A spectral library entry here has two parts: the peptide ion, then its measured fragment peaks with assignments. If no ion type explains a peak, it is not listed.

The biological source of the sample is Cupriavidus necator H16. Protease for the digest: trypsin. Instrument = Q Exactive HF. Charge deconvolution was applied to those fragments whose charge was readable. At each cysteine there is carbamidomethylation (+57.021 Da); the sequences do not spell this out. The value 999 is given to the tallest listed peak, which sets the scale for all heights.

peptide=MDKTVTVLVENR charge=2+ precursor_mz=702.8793
* 104.053:286 imm M
* 112.087:89 imm R-17
* 129.113:144 imm R
* 173.129:117 int TV-28
* 175.119:248 y1
* 201.124:86 int TV
* 244.129:380 int DK
* 247.075:160 b2
* 272.137:143 y2-17
* 289.162:343 y2
* 375.170:199 b3
* 418.203:156 y3
* 458.207:198 b4-18
* 476.217:273 b4
* 517.274:200 y4
* 557.274:110 b5-18
* 630.356:344 y5
* 729.432:205 y6
* 830.473:999 y7
* 929.539:758 y8
* 1030.589:755 y9
How sure: 99%